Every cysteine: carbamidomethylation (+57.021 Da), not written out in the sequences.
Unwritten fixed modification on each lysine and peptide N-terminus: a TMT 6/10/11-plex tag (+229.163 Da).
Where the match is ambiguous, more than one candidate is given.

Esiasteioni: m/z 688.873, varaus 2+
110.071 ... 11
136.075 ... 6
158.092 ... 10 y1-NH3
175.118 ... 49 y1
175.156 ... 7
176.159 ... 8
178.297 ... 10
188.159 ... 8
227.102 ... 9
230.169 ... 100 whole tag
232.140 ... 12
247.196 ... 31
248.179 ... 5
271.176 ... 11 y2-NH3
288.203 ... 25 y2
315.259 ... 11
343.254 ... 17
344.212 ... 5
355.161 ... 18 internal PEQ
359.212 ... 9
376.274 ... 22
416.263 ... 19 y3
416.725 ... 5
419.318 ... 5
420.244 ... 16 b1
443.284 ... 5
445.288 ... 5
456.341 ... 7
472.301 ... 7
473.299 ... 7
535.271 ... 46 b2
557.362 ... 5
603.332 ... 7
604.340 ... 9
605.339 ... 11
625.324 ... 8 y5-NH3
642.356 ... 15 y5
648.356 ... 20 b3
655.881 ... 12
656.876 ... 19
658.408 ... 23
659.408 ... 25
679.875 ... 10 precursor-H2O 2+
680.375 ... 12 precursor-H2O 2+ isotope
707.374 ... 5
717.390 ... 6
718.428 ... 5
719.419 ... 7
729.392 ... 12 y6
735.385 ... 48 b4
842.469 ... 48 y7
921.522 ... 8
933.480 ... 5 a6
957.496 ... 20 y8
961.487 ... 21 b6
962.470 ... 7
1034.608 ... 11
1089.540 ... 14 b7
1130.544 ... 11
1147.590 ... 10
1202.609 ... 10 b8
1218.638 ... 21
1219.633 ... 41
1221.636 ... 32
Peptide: W(kyn)DLSPEQIR
How sure: 0.90
Competing matches: nothing close
Mods: oxidation to kynurenine on W1
Chemical formula: C58[13C]4H98N15[15N]O19
Calculated mass: 1375.7299 Da
Measured neutral mass: 1375.731 Da

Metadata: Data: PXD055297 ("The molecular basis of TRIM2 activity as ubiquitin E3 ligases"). Organisms in this study: Homo sapiens and Mus musculus. Conditions of this sample: method: TMT isobaric labelling, high pH reversed-phase fractionation, nanoLC-MS/MS DDA; fraction: fraction 11. Digested with trypsin. These are HCD spectra.